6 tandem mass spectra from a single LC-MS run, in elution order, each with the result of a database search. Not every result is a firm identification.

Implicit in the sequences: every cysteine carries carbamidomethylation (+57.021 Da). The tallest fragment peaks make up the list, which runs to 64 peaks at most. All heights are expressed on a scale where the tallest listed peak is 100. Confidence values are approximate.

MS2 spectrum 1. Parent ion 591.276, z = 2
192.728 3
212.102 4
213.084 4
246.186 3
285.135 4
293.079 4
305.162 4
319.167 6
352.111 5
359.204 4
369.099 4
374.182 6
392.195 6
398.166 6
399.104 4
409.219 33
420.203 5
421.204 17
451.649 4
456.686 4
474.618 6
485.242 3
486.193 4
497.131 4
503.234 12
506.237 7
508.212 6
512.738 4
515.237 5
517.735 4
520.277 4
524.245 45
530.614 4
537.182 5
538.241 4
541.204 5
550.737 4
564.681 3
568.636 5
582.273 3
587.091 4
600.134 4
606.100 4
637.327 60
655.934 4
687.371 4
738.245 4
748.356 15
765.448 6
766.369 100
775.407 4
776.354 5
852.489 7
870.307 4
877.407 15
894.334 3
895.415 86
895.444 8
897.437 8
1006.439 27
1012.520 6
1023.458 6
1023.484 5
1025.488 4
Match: ASQEEIDSFR
Reliability: confident, 99%
Modified residues: none | Molecular formula: C49H76N14O20
Peak assignments:
305.162 → y2-17
319.167 → y5^2+
392.195 → y3-17
398.166 → b4-18
409.219 → y3
503.234 → y8-18^2+
506.237 → y4-18
524.245 → y4
582.273 → precursor-18^2+
637.327 → y5
748.356 → y6-18
766.369 → y6
877.407 → y7-18
895.415 → y7
1006.439 → y8-17
1023.484 → y8

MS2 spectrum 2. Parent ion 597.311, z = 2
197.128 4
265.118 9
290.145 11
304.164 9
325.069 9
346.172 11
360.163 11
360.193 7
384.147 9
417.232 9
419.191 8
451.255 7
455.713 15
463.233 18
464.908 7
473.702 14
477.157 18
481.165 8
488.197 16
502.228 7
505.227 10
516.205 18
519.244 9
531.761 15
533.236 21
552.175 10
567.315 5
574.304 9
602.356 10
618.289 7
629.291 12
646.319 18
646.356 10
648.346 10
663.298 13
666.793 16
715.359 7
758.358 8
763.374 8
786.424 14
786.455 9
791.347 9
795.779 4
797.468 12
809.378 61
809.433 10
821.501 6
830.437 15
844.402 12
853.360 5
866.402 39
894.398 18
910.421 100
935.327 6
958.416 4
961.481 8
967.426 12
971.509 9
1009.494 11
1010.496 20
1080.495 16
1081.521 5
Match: LAVTYINEDR
Reliability: confident, 99%
Modified residues: none | Molecular formula: C52H84N14O18
Peak assignments:
290.145 → y2
419.191 → y3
455.713 → y7^2+
516.205 → y4-17
531.761 → y9-18^2+
533.236 → y4
629.291 → y5-17
646.319 → y5
809.378 → y6
910.421 → y7
1009.494 → y8

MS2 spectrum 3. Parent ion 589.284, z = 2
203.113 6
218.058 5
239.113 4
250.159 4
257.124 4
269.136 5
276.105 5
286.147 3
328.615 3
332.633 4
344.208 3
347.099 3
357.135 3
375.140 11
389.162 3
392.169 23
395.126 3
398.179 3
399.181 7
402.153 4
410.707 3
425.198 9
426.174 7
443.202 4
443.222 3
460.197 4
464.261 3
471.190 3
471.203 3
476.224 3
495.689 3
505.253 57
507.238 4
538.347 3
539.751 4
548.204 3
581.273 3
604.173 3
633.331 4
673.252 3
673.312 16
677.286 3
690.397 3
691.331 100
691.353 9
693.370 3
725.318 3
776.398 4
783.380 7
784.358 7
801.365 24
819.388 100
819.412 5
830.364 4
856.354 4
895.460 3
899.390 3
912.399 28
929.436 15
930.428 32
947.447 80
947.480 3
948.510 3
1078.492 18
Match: VMQQWLCGR
Reliability: confident, 99%
Modified residues: only the fixed ones | Molecular formula: C50H80N16O13S2
Peak assignments:
218.058 → internal-CG
257.124 → internal-QQ
375.140 → y3-17
392.169 → y3
443.202 → internal-QQW
460.197 → internal-WLC
505.253 → y4
539.751 → y8^2+
673.312 → b5
691.331 → y5
819.388 → y6
930.428 → y7-17
947.447 → y7
1078.492 → y8

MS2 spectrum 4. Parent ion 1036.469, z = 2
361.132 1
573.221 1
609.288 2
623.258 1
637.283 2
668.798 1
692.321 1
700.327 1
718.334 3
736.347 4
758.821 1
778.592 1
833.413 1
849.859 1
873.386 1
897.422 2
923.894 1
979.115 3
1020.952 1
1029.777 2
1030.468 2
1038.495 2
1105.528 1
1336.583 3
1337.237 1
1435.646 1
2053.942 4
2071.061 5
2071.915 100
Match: YDGSTIVPAGHGSDYEEFK
Reliability: tentative, 60%
Peak assignments:
609.288 → a6
637.283 → b6
668.798 → y12^2+
718.334 → y13^2+
736.347 → b7
833.413 → b8
897.422 → y17^2+
1336.583 → y12
1435.646 → y13
2071.915 → precursor

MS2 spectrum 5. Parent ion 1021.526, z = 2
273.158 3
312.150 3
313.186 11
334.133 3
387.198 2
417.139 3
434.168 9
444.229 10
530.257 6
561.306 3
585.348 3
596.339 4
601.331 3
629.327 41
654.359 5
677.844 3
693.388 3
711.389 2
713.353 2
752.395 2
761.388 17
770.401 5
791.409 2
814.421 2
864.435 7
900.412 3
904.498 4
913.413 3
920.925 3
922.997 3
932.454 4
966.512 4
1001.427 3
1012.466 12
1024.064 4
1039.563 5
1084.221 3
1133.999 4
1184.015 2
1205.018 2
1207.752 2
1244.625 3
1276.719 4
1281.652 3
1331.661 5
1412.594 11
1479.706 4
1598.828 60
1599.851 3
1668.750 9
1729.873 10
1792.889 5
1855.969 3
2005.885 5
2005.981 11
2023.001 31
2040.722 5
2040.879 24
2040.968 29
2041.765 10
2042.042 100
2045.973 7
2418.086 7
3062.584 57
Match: VNVMPLGSGAIAGNPFNIDR
Reliability: fairly confident, 90%
Modified residues: none | Molecular formula: C89H144N26O27S
Peak assignments:
313.186 → b3
444.229 → b4
654.359 → b6
693.388 → b7-18
711.389 → b7
761.388 → y6
791.409 → y16-17^2+
932.454 → y8
1039.563 → b11
1244.625 → y12
1281.652 → b14
1331.661 → y13
1598.828 → y16
1729.873 → y17
2042.042 → precursor

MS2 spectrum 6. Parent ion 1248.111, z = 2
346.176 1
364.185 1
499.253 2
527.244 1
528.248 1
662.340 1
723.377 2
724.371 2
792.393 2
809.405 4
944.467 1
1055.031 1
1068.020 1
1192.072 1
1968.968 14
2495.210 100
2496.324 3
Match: ISYYPVSPNYEILM[+15.9949]FATDVTR
Reliability: fairly confident, 90%
Modified residues: oxidation on M14 | Molecular formula: C115H171N25O35S
Peak assignments:
346.176 → b3-18
364.185 → b3
499.253 → a4
527.244 → b4
662.340 → y6
723.377 → b6
792.393 → b7-18
809.405 → y7
1968.968 → y17
2495.210 → precursor

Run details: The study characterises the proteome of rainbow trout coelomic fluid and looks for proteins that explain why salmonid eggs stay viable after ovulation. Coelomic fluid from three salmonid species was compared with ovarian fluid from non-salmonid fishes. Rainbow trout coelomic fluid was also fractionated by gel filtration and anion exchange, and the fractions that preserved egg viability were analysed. Protein digestion was performed with trypsin. Source instrument: timsTOF Pro.